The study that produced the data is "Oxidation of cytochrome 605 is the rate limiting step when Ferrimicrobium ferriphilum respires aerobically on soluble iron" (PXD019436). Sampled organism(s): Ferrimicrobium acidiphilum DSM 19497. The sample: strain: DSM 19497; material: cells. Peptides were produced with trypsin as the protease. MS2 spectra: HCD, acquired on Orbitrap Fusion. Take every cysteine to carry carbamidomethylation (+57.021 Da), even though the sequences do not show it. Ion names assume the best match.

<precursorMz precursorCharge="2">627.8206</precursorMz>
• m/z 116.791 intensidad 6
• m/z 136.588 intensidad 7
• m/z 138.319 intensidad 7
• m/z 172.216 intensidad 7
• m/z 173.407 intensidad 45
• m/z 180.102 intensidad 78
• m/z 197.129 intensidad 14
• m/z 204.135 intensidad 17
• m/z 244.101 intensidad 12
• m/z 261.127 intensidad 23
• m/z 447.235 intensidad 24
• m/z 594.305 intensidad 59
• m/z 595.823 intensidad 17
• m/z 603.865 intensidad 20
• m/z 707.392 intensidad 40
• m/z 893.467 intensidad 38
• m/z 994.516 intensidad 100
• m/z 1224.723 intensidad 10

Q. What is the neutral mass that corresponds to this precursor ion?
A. 1253.627 Da, from (m/z − 1.00728) × 2.

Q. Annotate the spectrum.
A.
- 197.129: b2-CH4SO
- 204.135: y2
- 261.127: b2
- 447.235: y4
- 594.305: y5
- 595.823: p-CH4SO^2
- 707.392: y6
- 893.467: y7
- 994.516: y8

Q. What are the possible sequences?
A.
1. LM(ox)TWLFGWGK, probability 99%

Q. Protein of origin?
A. Propanediol diffusion facilitator (pduF, A0A0D8FQ22), residues 217 to 226.

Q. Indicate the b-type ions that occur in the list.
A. b2.

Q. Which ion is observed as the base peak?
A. m/z 994.516 corresponds to y8, i.e. the last 8 residues (TWLFGWGK), charge 1+.